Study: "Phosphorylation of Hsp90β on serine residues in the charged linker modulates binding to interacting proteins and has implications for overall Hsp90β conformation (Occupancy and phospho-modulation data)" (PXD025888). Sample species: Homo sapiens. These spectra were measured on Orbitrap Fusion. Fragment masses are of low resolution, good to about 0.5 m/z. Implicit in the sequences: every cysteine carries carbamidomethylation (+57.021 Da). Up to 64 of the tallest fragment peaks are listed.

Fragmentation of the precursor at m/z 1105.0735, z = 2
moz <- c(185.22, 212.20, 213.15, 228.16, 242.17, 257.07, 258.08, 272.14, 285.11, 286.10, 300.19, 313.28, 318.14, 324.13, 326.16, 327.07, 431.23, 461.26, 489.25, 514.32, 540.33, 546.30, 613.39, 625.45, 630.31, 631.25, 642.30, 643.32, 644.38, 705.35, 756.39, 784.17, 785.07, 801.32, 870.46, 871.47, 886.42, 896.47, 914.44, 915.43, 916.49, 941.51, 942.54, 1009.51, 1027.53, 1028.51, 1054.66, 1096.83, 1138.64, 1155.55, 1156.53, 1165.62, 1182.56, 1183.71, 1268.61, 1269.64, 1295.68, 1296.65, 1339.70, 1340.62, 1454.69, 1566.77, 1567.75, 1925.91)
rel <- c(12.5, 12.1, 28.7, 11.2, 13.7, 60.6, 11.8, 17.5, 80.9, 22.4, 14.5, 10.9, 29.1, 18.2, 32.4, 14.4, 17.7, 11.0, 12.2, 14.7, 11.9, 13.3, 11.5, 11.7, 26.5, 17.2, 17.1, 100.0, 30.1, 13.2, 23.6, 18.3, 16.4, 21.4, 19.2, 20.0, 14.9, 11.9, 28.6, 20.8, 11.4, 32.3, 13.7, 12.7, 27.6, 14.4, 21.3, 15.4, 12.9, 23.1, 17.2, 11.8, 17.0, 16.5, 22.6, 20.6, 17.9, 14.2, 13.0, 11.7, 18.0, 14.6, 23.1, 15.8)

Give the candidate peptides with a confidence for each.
{"HFTEDGNILQLANLPDLYK[Label:13C(6)15N(2)]": "99%"}

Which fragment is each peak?
- y2, 318.14
- y3, 431.23
- y4, 546.30
- y5, 643.32
- y6, 756.39
- y7, 870.46
- y8, 941.51
- y9, 1054.66
- y10, 1182.56
- y11, 1295.68
- b2, 285.11
- b5, 630.31
- b7, 801.32
- b8, 914.44
- b9, 1027.53
- b9^2, 514.32
- b10, 1155.55
- b11, 1268.61
- b12, 1339.70
- b14, 1566.77
- y2-18, 300.19
- y10-17, 1165.62
- b8-18, 896.47
- b9-18, 1009.51
- a2, 257.07
- a8, 886.42
- b7-17 or b14^2, 784.17
- y5 isotope, 644.38
- b8 isotope, 915.43
- y8 isotope, 942.54
- b9 isotope, 1028.51
- b10 isotope, 1156.53
- b11 isotope, 1269.64
- y11 isotope, 1296.65
- b12 isotope, 1340.62

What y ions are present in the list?
y2, y3, y4, y5, y6, y7, y8, y9, y10 and y11.